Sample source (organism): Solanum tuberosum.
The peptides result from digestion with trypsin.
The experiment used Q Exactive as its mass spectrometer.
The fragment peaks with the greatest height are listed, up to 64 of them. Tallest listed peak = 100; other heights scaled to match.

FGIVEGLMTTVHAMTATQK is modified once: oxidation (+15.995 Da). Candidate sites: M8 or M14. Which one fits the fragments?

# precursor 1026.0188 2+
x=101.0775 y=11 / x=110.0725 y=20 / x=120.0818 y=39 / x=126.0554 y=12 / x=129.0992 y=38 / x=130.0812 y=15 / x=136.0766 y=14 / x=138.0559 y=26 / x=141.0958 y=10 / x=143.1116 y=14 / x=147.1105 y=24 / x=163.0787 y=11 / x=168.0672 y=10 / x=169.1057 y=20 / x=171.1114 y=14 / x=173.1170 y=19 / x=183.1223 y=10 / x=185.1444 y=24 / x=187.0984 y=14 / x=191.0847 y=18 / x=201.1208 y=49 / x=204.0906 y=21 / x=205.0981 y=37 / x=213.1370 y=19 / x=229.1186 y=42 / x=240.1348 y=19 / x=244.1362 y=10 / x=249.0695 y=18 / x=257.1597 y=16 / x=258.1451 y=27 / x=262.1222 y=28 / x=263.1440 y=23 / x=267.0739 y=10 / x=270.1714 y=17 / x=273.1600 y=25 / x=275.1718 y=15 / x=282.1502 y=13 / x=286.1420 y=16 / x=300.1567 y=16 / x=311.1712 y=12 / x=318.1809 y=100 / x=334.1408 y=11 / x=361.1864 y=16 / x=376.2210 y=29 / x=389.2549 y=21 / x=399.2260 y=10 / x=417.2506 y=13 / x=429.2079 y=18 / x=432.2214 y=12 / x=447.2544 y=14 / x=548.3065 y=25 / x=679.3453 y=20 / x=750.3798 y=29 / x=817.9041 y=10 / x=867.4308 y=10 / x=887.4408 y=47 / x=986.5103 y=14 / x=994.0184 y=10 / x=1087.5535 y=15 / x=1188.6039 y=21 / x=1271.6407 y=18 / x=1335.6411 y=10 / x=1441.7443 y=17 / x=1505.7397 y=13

site: M8 | peptide: FGIVEGLM[+15.9949]TTVHAMTATQK. Agreement with y7 at 750.3798, y8 at 887.4408 and y11 at 1188.6039 is found for M8 but not for M14.

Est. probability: 0.99
What each peak is: 110.0725 Imm-H, 120.0818 Imm-F, 147.1105 y1, 171.1114 internal-GI, 205.0981 b2, 229.1186 internal-VE, 257.1597 y2-H2O, 258.1451 y2-NH3, 275.1718 y2, 286.1420 internal-VEG, 300.1567 internal-EGL, 318.1809 b3, 376.2210 y3, 389.2549 a4, 399.2260 internal-GIVE, 417.2506 b4, 447.2544 y4, 548.3065 y5, 679.3453 y6, 750.3798 y7, 817.9041 y15 2+, 867.4308 y16 2+, 887.4408 y8, 986.5103 y9, 994.0184 prec-CH4SO 2+, 1087.5535 y10, 1188.6039 y11, 1271.6407 y12-CH4SO, 1335.6411 y12, 1441.7443 y14-CH4SO, 1505.7397 y14